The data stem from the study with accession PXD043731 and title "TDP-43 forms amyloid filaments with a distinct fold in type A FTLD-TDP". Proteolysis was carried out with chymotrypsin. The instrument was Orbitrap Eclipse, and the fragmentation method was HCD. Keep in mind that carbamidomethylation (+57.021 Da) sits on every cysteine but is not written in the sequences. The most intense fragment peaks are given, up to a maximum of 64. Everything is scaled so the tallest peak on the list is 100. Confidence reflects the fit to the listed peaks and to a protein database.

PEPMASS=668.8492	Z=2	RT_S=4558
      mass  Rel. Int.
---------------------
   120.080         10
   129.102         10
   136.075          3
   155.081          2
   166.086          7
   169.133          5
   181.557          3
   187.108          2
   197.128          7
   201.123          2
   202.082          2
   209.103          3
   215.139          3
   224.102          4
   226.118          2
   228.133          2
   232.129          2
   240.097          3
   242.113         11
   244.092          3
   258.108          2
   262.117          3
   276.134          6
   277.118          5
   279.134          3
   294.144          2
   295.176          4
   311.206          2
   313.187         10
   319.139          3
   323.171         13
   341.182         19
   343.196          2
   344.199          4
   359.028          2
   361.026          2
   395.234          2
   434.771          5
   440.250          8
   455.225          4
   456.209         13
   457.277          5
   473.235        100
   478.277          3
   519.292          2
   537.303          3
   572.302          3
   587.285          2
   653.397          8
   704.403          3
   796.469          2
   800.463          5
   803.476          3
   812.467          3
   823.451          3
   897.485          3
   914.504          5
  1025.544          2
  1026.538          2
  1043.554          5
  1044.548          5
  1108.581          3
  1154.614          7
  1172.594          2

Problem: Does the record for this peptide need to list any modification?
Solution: None.

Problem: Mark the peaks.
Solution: [(166.086, "y(1)+"), (294.144, "y(2)+"), (457.277, "b(4)+"), (653.397, "b(6)+"), (800.463, "b(7)+"), (914.504, "b(8)+"), (1043.554, "b(9)+"), (276.134, "y(2)-H2O+"), (277.118, "y(2)-NH3+"), (440.250, "b(4)-NH3+"), (537.303, "b(5)-NH3+"), (897.485, "b(8)-NH3+"), (1025.544, "b(9)-H2O+"), (120.080, "Imm-F"), (1026.538, "b(9)-H2O+ isotope")]

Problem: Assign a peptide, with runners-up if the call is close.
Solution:
1) KTLNPVFNEQF	0.99